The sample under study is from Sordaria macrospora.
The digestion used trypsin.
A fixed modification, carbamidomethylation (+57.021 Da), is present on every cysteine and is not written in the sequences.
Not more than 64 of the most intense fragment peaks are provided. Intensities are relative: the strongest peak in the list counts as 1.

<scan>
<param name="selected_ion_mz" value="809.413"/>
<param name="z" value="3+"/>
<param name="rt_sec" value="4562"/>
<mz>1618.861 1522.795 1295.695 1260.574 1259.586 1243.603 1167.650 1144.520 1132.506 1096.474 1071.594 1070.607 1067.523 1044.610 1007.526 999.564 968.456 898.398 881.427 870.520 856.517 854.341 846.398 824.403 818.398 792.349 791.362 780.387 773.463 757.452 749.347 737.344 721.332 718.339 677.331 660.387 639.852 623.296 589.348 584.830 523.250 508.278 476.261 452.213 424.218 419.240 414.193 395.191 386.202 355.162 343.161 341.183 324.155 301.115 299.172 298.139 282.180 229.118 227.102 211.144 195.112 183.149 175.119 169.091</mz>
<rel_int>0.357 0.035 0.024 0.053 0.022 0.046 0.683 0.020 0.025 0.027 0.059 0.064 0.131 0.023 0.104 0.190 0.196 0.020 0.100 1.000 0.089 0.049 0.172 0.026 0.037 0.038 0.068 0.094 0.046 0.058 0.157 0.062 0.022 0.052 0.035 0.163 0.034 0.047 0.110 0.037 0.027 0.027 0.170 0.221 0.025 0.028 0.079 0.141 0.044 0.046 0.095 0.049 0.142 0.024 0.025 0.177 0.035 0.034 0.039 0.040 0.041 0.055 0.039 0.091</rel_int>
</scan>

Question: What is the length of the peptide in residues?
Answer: Length: 23 residues.

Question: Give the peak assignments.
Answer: 175.119 y1 +R, 419.240 y3 +PF, 476.261 y4 +G, 589.348 y5 +L, 660.387 y6 +A, 773.463 y7 +L, 870.520 y8 +P, 999.564 y9 +E, 1070.607 y10 +A, 1167.650 y11 +P, 1295.695 y12 +Q, 1618.861 y15 +PPE, 229.118 b2 +LD, 343.161 b3 +N, 414.193 b4 +A, 737.344 b7 +PPE, 1259.586 b12, 639.852 y12-NH3^2+, 791.362 b8-NH3, 386.202 a4, 183.149 internal PL-CO, 195.112 internal PP, 211.144 internal PL, 227.102 internal PE, 282.180 internal PLA, 298.139 internal PEA, 301.115 internal DNA, 324.155 internal PPE, 355.162 internal PEQ, 395.191 internal APPE, 452.213 internal PPEQ, 508.278 internal PAEPL, 523.250 internal PEQPA

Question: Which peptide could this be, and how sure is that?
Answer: LDNAPPEAPPEQPAEPLALGPFR
Certainty: 0.99
Competing matches: none

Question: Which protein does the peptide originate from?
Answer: Symplekin/Pta1 N-terminal domain-containing protein (SMACR_04624, A0A8S8ZZ07), residues 470 to 492.

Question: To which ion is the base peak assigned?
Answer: m/z 870.520 is labelled y8, which refers to the last 8 residues (PLALGPFR), charge 1+.